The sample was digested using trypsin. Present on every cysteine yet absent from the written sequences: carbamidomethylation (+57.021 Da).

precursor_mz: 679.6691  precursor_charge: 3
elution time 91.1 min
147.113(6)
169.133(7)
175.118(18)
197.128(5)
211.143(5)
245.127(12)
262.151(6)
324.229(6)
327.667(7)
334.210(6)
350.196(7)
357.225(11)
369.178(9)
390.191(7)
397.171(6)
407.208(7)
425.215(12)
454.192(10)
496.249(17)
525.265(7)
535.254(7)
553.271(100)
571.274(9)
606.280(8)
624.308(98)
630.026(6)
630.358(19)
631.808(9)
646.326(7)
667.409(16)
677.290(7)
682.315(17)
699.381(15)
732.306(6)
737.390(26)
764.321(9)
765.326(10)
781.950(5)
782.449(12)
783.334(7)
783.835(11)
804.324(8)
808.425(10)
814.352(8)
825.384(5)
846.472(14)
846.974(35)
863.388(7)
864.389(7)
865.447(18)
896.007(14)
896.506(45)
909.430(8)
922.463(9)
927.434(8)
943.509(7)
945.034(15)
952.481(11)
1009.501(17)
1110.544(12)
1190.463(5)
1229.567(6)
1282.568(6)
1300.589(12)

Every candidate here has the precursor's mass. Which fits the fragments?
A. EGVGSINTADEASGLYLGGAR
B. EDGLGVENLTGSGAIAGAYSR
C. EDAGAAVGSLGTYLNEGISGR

B, which is EDGLGVENLTGSGAIAGAYSR. A count of matched b and y ions gives 1 for A, 17 for B and 1 for C.

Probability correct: 99%
Assigned peaks: 175.12 (y(1)); 262.15 (y(2)); 425.22 (y(3)); 496.25 (y(4)); 553.27 (y(5)); 624.31 (y(6)); 737.39 (y(7)); 808.43 (y(8)); 865.45 (y(9)); 952.48 (y(10)); 1009.50 (y(11)); 1110.54 (y(12)); 571.27 (b(6)); 814.35 (b(8)); 927.43 (b(9)); 1229.57 (b(13)); 1300.59 (b(14)); 245.13 (y(2)-NH3); 407.21 (y(3)-H2O); 535.25 (y(5)-H2O); 397.17 (b(4)-H2O); 454.19 (b(5)-H2O); 909.43 (b(9)-H2O); 1282.57 (b(14)-H2O)